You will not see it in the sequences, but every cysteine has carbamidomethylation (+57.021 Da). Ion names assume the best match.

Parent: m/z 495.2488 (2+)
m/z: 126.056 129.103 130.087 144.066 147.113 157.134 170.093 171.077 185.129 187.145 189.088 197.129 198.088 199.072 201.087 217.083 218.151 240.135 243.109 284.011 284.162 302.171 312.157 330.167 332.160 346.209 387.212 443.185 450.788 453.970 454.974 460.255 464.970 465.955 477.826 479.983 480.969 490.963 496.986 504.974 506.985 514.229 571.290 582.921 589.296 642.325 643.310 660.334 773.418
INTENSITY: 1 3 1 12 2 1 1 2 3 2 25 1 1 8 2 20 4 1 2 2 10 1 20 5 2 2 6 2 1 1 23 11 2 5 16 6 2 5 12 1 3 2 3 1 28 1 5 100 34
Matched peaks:
m/z 147.113: y1 +K
m/z 218.151: y2 +A
m/z 346.209: y3 +Q
m/z 460.255: y4 +N
m/z 589.296: y5 +E
m/z 660.334: y6 +A
m/z 773.418: y7 +I
m/z 387.212: y7++
m/z 217.083: b2 +DT
m/z 330.167: b3 +I
m/z 129.103: y1-H2O
m/z 130.087: y1-NH3
m/z 571.290: y5-H2O
m/z 642.325: y6-H2O
m/z 643.310: y6-NH3
m/z 199.072: b2-H2O
m/z 312.157: b3-H2O
m/z 189.088: a2
m/z 302.171: a3
m/z 157.134: int(IA-CO)
m/z 185.129: int(IA)
m/z 201.087: int(AE)
m/z 243.109: int(NQ)
Matches: {"DTIAENQAK": "99%"}
Elemental formula: C40H68N12O17
Calculated mass: 988.4825 Da
Error: +0.5 ppm
Intensity explained: 71%
Backbone bonds with an ion: 7 of 8
Taxon: Homo sapiens
Measured neutral mass: 988.483 Da
Order taken from the database: D1-T2

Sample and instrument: The sample under study is from Homo sapiens. Fragmentation was done with HCD.